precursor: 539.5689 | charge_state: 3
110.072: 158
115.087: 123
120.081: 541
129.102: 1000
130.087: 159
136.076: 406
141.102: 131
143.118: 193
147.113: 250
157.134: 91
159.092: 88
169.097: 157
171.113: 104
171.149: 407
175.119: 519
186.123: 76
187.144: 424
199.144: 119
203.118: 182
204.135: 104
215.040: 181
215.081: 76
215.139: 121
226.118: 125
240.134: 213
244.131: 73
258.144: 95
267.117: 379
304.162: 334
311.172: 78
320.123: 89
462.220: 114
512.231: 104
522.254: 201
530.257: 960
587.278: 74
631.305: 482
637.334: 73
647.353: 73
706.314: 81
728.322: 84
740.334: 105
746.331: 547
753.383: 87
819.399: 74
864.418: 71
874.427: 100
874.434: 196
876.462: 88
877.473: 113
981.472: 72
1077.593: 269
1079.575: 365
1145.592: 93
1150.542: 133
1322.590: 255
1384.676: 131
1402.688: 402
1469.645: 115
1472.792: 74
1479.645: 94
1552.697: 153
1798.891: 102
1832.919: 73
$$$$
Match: M(+15.99)FGDFQ(+0.98)KDTPEER, probability 0.95
Elemental formula: C69H101N17O26S; Calculated mass: 1615.6824 Da; Error: +1.5 ppm; Backbone bonds with an ion: 9 of 12; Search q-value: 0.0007; Taxon: Brachypodium distachyon; Precursor neutral mass: 1615.685 Da
Labelled peaks: F immonium at 120.081, y1 at 175.119, a2 at 267.117, y2 at 304.162, int. FGD at 320.123, y4 at 530.257, y5 at 631.305, y6-H2O at 728.322, y6 at 746.331, y7 at 874.427, y9 at 1150.542, y11 at 1322.590, y12 at 1469.645

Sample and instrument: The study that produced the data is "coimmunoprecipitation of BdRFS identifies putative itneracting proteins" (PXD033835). Organism of origin: Brachypodium distachyon. Proteolytic enzyme: trypsin. Run on Q Exactive HF. Charge deconvolution was applied to those fragments whose charge was readable.